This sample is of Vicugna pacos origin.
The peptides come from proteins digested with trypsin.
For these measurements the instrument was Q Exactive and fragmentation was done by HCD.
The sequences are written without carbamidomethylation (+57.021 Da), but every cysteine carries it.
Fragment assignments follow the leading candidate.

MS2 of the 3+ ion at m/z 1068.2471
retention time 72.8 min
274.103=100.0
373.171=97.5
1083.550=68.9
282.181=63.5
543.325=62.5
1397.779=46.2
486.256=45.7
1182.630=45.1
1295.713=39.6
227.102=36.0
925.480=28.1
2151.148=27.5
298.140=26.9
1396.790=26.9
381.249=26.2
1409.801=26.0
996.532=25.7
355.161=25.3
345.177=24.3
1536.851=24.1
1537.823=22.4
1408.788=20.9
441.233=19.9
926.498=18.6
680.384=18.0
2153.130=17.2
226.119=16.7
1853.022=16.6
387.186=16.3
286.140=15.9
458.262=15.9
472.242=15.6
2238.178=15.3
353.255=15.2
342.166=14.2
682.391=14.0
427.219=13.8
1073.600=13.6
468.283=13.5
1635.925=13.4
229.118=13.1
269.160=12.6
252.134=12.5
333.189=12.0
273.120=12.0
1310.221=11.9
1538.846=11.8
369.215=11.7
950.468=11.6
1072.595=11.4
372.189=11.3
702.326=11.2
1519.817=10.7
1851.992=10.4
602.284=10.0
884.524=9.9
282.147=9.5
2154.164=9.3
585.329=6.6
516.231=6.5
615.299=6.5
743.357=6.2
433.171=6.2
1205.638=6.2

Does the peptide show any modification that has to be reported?
Yes (deamidation on Q3).

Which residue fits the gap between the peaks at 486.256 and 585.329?
A difference of 99.073 is observed; it matches valine (V), residue mass 99.068.

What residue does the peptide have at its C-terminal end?
R, arginine.

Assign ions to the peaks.
333.189 is y3 +TGR | 543.325 is y5 +PI | 680.384 is y6 +H | 925.480 is y9 +GST | 996.532 is y10 +A | 1083.550 is y11 +S | 1182.630 is y12 +V | 1295.713 is y13 +L | 1408.788 is y14 +L | 1536.851 is y15 +Q | 1635.925 is y16 +V | 1851.992 is y18 +SE | 926.498 is y18^2+ | 2151.148 is y21 +PTT | 2238.178 is y22 +S | 274.103 is b3 +SGQ(+0.98) | 373.171 is b4 +V | 486.256 is b5 +I | 585.329 is b6 +V | 1519.817 is y15-17 | 355.161 is b4-18 | 345.177 is a4 | 458.262 is a5 | 229.118 is int Q(+0.98)V | 282.181 is int PIA | 286.140 is int GQ(+0.98)V | 369.215 is int PITG | 381.249 is int VPIA | 387.186 is int SPTT | 468.283 is int PIAVS | 516.231 is int PTTSE | 615.299 is int PTTSEV | 1409.801 is y14 iso1

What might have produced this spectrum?
SGQ(+0.98)VIVPIAVSPTTSEVQLLVSAGSTHPITGR
Confidence: very likely

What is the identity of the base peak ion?
m/z 274.103 is assigned as b3, that is, the first 3 residues (SGQ), charge 1+.